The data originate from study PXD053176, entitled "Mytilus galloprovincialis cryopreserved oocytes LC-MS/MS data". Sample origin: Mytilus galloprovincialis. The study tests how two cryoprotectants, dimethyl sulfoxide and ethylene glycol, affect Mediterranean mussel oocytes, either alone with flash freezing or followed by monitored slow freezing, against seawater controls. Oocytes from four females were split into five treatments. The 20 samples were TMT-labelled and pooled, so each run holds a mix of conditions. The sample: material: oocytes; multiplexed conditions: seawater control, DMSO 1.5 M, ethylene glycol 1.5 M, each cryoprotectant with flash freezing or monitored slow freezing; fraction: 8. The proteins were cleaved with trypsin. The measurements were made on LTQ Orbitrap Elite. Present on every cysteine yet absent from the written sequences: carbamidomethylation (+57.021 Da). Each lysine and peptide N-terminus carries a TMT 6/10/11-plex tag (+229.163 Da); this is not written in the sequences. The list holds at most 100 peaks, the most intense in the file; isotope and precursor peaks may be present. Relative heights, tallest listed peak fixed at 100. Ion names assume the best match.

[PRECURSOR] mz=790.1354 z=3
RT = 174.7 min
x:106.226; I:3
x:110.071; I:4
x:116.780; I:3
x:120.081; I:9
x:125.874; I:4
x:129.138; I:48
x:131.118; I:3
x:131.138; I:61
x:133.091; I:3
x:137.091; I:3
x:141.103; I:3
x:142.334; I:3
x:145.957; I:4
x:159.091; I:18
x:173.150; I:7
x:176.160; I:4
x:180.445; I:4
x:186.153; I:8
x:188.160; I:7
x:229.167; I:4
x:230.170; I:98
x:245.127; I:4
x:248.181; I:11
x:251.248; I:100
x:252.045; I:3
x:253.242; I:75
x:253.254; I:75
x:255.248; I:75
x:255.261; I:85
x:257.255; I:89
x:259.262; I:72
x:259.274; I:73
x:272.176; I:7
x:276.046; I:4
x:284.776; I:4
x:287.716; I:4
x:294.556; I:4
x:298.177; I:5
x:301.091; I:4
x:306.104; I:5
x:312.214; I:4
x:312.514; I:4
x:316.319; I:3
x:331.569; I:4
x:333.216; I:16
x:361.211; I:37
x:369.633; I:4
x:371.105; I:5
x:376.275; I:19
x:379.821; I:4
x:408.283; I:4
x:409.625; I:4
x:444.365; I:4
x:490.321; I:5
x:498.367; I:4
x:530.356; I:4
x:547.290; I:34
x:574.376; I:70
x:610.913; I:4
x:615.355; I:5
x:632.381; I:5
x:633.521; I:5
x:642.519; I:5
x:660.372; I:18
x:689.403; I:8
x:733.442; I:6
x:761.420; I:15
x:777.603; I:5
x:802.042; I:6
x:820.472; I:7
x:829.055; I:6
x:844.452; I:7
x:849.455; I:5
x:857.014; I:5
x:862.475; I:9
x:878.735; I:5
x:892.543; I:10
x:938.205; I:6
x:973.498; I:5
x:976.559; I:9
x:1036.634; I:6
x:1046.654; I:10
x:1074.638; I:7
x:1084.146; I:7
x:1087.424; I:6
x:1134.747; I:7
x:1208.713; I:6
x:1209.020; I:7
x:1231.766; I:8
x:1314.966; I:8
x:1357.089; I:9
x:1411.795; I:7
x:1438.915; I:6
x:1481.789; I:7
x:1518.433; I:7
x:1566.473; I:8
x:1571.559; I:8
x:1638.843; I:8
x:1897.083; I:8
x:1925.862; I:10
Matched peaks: 230.17: cleaved tag, 574.38: y3, 131.14: reporter ion, 129.14: reporter ion, 361.21: b1, 547.29: b2, 376.28: y1, 159.09: immonium W, 660.37: b3, 333.22: a1, 761.42: b4, 1046.65: y5, 862.48: b5, 120.08: immonium F, 689.40: y4, 844.45: b5-H2O, 632.38: a3
Proposed peptides: {"MWLTTLSFIKDPTK": "very high"}
PTMs: only the fixed ones | Molecular formula: C103[13C]12H185N20[15N]3O27S | Monoisotopic mass: 2367.3845 Da | Error: -0.0 ppm | Intensity explained: 31% | Bond coverage: 9 of 13